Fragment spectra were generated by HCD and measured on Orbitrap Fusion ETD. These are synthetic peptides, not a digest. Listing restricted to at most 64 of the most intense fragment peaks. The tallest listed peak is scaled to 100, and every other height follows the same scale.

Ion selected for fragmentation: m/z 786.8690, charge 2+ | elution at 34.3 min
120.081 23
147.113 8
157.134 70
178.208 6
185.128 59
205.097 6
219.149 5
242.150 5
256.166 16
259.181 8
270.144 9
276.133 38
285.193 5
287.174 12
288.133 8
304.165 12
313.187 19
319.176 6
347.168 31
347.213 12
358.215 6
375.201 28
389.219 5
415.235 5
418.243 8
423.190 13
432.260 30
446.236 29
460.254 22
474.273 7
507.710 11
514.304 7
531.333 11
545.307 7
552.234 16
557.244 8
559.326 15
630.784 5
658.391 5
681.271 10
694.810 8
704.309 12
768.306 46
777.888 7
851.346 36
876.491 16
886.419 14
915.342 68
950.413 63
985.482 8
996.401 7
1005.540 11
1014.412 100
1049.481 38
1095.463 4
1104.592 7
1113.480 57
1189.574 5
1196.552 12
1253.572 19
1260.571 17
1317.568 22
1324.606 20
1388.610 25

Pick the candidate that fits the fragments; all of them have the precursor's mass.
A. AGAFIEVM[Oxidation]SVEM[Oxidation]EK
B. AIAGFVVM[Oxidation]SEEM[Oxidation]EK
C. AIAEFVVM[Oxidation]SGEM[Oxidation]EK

B, AIAGFVVM[Oxidation]SEEM[Oxidation]EK. Matched b and y ions by option: 7 for A, 20 for B and 8 for C.

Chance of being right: 99%
Identified fragments: 120.081 -> imm. F; 147.113 -> y1; 157.134 -> a2; 185.128 -> b2; 205.097 -> int GF; 242.150 -> int IAG; 256.166 -> b3; 276.133 -> int AGF; 285.193 -> a4; 304.165 -> int GFV; 313.187 -> b4; 375.201 -> int AGFV; 389.219 -> int IAGF; 423.190 -> y3; 432.260 -> a5; 460.254 -> b5; 507.710 -> y8++; 531.333 -> a6; 552.234 -> y4; 557.244 -> y9++; 559.326 -> b6; 630.784 -> y10++; 658.391 -> b7; 681.271 -> y5; 694.810 -> y12++; 704.309 -> y6-CH4SO; 768.306 -> y6; 851.346 -> y7-CH4SO; 915.342 -> y7; 950.413 -> y8-CH4SO; 996.401 -> y8-H2O; 1014.412 -> y8; 1049.481 -> y9-CH4SO; 1095.463 -> y9-H2O; 1113.480 -> y9; 1196.552 -> y10-CH4SO; 1253.572 -> y11-CH4SO; 1317.568 -> y11; 1324.606 -> y12-CH4SO; 1388.610 -> y12